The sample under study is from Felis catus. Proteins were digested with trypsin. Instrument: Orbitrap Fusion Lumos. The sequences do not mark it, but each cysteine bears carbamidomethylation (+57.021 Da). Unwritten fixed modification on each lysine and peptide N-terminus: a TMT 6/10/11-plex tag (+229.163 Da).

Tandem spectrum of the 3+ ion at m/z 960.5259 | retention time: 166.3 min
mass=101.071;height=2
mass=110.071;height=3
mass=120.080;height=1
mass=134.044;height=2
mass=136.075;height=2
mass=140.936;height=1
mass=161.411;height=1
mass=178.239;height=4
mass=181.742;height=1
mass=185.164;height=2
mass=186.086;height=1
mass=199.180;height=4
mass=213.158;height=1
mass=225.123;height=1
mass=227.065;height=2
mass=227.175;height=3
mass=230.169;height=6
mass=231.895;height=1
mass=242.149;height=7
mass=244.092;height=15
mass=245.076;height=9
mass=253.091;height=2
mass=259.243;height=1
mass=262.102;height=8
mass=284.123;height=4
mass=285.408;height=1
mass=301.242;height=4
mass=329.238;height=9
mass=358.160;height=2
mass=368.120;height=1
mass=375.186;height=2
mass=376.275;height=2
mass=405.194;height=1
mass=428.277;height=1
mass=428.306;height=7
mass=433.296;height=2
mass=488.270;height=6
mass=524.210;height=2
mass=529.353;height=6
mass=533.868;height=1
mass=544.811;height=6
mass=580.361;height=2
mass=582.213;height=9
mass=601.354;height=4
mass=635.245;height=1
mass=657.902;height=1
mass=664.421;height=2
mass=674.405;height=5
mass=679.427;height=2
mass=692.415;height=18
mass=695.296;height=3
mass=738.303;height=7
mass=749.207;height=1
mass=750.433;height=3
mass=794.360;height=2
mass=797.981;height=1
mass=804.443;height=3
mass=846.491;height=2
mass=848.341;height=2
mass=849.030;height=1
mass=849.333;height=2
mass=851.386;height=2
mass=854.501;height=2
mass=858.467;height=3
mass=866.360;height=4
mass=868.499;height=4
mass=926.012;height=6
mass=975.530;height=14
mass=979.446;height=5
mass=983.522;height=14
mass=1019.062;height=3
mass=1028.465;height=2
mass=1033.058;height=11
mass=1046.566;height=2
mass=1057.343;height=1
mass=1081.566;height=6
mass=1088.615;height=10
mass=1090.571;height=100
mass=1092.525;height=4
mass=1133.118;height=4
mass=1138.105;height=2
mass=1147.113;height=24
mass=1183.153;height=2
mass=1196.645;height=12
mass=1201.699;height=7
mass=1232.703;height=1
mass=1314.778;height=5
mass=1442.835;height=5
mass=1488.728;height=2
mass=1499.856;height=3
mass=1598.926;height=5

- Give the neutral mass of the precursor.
  2878.556 Da, found by subtracting 1.00728 from the m/z and multiplying the difference by 3.

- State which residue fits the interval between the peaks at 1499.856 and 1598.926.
  Difference 99.070, in line with valine (V) (residue mass 99.068).

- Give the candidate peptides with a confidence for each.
  VVTYPGELLLQGVHDDVDIVLLQD
Conf.: near certain, 99%

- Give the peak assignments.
  101.071: imm. Q
110.071: imm. H
134.044: y1
136.075: imm. Y
185.164: int(IV-CO)
186.086: int(QG)
199.180: int(LL-CO)
213.158: int(IV)
227.175: int(LL)
230.169: cleaved tag
242.149: int(LQ)
244.092: y2-H2O
245.076: y2-NH3
253.091: int(HD)
262.102: y2
284.123: int(PGE)
301.242: a1
329.238: b1
358.160: y3-NH3
368.120: int(HDD)
375.186: y3
428.306: b2
488.270: y4
529.353: b3
664.421: a4
674.405: b4-H2O
692.415: b4
846.491: b6
868.499: b14^2
926.012: b15^2
975.530: b7
983.522: b16^2
1033.058: b17^2
1081.566: b18-H2O^2
1088.615: b8
1090.571: b18^2
1138.105: b19-H2O^2
1147.113: b19^2
1196.645: b20^2
1201.699: b9
1314.778: b10
1442.835: b11
1499.856: b12
1598.926: b13

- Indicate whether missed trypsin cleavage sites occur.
  No, none.